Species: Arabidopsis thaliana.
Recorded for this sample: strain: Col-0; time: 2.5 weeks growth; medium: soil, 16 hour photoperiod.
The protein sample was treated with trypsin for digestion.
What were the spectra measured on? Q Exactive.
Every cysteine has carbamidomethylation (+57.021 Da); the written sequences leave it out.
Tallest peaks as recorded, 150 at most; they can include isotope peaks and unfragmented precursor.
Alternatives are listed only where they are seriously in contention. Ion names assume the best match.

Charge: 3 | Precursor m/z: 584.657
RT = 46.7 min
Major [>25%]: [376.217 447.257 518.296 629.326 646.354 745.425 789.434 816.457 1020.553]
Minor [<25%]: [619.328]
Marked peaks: 376.217 -> y4, 447.257 -> y5 +A, 518.296 -> y6 +A, 646.354 -> y7 +Q, 745.425 -> y8 +V, 816.457 -> y9 +A, 1020.553 -> y11 +GF, 619.328 -> b6, 789.434 -> b8 +LG, 629.326 -> y7-NH3
Call: LAMVGFLGFAVQAAATGK - very high, 99%
Modified residues: none
Matched intensity: 100%
Measured neutral mass: 1750.949 Da